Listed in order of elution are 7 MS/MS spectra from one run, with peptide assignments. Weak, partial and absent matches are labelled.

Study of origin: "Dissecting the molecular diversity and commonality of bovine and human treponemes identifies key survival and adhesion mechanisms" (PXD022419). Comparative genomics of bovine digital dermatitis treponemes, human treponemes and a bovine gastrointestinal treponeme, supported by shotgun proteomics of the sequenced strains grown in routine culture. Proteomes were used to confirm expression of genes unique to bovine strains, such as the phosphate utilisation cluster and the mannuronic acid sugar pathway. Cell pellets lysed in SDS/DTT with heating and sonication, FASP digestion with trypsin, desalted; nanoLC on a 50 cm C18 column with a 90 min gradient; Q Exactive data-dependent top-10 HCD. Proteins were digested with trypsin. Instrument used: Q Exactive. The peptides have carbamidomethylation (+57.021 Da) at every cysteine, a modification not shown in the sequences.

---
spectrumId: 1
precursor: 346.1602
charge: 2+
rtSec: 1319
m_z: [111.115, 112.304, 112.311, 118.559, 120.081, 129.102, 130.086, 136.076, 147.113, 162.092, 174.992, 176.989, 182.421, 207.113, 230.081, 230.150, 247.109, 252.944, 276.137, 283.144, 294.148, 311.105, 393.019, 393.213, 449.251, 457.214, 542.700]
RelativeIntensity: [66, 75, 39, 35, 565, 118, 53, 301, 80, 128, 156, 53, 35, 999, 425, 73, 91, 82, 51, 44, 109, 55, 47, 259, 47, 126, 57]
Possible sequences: unidentified

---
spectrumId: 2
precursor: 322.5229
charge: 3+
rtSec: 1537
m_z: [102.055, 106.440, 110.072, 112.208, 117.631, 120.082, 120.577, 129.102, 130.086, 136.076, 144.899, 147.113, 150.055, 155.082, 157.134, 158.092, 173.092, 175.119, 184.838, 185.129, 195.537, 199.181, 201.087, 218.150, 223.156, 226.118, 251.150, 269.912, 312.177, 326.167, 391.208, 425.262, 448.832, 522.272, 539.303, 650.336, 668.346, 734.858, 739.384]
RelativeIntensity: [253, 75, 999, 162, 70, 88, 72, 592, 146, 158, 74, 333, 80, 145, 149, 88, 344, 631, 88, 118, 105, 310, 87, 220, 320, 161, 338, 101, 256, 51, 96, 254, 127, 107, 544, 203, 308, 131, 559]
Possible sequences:
* IIAENLHR (99%)
Interpreted peaks:
102.055  E immonium
110.072  H immonium
157.134  IA-CO internal
158.092  y1-NH3
173.092  AE-CO internal
175.119  y1
185.129  IA internal
199.181  a2
201.087  AE internal
223.156  LH-CO internal
251.150  LH internal
312.177  y2
326.167  y5-NH3^2+
425.262  y3
522.272  y4-NH3
539.303  y4
650.336  y5-H2O
668.346  y5
739.384  y6

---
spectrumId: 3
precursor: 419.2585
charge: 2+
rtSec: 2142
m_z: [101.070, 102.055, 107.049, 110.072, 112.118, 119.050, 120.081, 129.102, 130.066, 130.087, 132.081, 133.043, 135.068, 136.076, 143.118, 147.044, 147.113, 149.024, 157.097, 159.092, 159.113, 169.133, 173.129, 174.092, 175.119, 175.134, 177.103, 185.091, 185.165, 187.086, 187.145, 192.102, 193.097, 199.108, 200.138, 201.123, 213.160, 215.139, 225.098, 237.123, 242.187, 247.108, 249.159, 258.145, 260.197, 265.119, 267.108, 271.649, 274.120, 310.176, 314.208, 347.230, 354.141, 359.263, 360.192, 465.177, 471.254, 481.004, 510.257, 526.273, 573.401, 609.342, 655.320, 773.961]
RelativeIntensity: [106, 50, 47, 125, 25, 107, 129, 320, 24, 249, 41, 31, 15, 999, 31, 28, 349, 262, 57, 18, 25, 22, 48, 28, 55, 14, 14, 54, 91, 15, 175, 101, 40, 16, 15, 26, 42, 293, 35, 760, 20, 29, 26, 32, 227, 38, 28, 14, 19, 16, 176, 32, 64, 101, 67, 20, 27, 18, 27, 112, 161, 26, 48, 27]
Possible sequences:
* TYTIVLK (30%)
Interpreted peaks:
129.102  y1-H2O
130.087  y1-NH3
136.076  Y immonium
147.113  y1
185.165  IV-CO internal
187.145  TI-CO internal
213.160  IV internal
215.139  TI internal
237.123  a2
242.187  y2-H2O
247.108  b2-H2O
260.197  y2
265.119  b2
314.208  TIV internal
359.263  y3
573.401  y5

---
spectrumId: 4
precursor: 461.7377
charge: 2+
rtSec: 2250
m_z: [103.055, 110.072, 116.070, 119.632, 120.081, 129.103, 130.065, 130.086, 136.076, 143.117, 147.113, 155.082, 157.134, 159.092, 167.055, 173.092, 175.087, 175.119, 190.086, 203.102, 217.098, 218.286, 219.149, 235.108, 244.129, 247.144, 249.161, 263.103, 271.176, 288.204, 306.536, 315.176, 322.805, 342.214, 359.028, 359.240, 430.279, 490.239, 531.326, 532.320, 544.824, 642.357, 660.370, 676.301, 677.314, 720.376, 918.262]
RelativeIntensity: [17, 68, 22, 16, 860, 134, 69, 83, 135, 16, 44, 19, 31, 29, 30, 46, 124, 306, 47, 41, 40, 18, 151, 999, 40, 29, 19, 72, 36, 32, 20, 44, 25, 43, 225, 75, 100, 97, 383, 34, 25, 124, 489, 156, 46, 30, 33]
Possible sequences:
* DFETAALR (95%)
Interpreted peaks:
120.081  F immonium
155.082  TA-H2O internal
173.092  TA internal
175.119  y1
235.108  a2
244.129  TAA internal
263.103  b2
271.176  y2-NH3
288.204  y2
342.214  y3-NH3
359.240  y3
430.279  y4
531.326  y5
642.357  y6-H2O
660.370  y6

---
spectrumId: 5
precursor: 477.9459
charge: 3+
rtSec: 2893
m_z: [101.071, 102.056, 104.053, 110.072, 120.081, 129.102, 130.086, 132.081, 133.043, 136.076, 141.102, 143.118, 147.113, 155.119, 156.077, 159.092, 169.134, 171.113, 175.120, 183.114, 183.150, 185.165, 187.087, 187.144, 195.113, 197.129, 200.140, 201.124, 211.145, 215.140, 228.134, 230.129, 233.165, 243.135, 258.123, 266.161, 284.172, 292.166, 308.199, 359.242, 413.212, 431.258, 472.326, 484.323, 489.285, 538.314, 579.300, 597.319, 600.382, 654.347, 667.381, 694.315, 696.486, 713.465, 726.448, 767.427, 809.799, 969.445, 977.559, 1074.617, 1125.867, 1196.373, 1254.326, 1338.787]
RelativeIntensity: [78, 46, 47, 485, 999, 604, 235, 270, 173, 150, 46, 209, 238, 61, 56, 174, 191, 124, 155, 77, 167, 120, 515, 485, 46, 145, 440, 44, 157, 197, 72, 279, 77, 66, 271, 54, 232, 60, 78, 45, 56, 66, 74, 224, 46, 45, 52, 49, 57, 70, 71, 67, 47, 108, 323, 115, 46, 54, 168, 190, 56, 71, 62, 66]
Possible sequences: no confident match

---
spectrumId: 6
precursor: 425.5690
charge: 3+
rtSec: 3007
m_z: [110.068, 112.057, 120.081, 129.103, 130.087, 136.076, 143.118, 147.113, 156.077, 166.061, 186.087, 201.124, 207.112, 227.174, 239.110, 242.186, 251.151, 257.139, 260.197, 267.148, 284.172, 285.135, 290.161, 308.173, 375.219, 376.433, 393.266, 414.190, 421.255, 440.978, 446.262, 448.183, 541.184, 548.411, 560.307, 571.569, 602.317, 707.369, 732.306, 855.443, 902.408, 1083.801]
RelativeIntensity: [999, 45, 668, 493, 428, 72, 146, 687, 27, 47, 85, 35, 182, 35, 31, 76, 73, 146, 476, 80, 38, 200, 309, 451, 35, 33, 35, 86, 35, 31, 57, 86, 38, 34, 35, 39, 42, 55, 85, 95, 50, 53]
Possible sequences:
* IGIHFFNADIK (90%)
* IGHIFFNADIK (5%)
These differ by one swap of neighbours.
Interpreted peaks (top candidate):
120.081  F immonium
129.103  y1-H2O
130.087  y1-NH3
143.118  a2
147.113  y1
242.186  y2-H2O
260.197  y2
308.173  GIH internal
375.219  y3
421.255  b4
446.262  y4
448.183  FNAD internal
560.307  y5
707.369  y6

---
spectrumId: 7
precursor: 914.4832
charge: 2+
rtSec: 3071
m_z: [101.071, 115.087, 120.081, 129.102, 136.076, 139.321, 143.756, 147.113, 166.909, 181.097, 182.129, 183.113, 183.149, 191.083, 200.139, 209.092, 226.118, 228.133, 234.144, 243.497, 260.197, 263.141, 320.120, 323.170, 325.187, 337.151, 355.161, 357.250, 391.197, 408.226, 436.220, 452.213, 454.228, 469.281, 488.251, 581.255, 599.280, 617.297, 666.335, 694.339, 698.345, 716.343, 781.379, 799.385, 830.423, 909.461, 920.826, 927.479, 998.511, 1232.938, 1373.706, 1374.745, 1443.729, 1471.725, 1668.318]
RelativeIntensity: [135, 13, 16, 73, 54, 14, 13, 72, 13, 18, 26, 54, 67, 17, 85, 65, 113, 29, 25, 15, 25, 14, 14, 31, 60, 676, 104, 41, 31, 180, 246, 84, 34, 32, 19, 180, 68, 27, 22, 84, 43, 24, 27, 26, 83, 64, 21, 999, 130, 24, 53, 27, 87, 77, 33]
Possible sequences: no reliable match